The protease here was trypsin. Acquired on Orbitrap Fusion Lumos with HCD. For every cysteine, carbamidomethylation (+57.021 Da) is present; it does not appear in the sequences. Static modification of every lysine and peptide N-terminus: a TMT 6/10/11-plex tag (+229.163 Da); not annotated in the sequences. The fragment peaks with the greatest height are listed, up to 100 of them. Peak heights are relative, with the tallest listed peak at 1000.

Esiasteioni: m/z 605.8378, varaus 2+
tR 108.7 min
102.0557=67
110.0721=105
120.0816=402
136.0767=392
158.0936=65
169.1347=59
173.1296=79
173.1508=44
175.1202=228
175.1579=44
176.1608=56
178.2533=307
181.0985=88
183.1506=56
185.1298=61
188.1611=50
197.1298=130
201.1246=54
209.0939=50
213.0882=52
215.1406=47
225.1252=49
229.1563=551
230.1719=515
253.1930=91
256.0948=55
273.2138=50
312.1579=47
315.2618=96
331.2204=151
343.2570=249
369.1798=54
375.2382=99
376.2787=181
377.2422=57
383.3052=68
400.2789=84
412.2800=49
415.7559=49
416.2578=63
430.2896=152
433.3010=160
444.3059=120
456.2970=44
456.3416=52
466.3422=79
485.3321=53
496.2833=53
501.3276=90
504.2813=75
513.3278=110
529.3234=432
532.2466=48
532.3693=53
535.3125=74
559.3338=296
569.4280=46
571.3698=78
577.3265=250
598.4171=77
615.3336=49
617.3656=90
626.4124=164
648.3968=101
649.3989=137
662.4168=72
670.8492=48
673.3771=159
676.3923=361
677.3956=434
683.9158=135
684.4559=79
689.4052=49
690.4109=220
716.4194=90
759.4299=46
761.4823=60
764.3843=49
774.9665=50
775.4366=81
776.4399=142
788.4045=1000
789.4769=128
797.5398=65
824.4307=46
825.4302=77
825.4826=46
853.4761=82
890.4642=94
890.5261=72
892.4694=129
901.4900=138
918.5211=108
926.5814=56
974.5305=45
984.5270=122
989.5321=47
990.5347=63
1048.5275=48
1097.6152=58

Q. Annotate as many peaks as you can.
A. 229.1563 y2, 230.1719 intact tag, 136.0767 imm(Y), 577.3265 b3, 343.2570 b1, 690.4109 b4, 626.4124 b4-CH4SO, 430.2896 b2, 789.4769 b5-CH4SO, 513.3278 b3-CH4SO, 918.5211 b6-CH4SO, 315.2618 a1, 853.4761 b5, 662.4168 a4, 102.0557 imm(E), 412.2800 b2-H2O, 825.4826 a5

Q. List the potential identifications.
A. LSM[+15.9949]LYEPL
Match confidence: 0.99